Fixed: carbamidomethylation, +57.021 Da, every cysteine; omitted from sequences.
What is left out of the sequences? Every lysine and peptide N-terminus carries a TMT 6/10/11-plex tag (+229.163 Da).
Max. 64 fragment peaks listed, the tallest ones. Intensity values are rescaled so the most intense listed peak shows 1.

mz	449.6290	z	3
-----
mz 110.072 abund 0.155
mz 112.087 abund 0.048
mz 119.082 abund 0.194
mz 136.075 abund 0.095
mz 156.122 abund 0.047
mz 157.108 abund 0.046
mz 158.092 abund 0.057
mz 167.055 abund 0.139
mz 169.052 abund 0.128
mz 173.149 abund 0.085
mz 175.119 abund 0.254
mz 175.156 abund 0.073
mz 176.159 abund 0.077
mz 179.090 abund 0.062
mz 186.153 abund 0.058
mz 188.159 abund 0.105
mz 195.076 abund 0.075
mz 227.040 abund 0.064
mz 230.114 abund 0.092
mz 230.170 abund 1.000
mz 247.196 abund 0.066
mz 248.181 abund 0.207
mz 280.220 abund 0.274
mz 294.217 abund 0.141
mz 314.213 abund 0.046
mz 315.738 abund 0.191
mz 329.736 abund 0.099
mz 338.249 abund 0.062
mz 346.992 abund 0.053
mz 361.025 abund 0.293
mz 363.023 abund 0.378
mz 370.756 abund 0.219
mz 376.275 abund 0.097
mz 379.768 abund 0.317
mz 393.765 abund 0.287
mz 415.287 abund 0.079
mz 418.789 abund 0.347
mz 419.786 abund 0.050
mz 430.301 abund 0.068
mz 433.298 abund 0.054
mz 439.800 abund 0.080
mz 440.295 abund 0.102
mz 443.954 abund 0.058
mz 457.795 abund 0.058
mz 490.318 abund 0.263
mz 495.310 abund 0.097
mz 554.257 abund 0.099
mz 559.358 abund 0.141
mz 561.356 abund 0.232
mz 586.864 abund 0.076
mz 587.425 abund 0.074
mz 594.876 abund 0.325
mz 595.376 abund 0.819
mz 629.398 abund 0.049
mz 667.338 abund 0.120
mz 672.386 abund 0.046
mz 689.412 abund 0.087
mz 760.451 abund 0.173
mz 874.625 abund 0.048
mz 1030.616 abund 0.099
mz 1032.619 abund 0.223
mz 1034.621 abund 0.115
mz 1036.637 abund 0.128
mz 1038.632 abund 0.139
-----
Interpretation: KAQAGGK (99%)
PTMs: only the fixed ones; Precursor error: +0.1 ppm; Bond coverage: 6 of 6; Source protein: Adipocyte enhancer-binding protein 1 (AEBP1, Q8IUX7); Neutral mass: 1345.865 Da; Stretches of unproven order: none
Ion assignments: 230.170 = whole tag | 294.217 = b1²⁺ | 329.736 = b2²⁺ | 376.275 = y1 | 393.765 = b3²⁺ | 415.287 = y2-H2O | 433.298 = y2 | 443.954 = parent-NH3³⁺ | 457.795 = b5²⁺ | 490.318 = y3 | 561.356 = y4 | 587.425 = b1 | 672.386 = y5-NH3 | 689.412 = y5 | 760.451 = y6

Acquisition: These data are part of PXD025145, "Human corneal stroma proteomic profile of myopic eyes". Source species: Homo sapiens. Conditions of this sample: run type: fraction series; material: corneal stroma tissue (surgical lenticule); clinical group: myopia; tmt channels: low myopia (3 pools) and high myopia (3 pools); fraction: fraction 14. Proteolysis was carried out with trypsin. Which instrument and fragmentation? Q Exactive and HCD.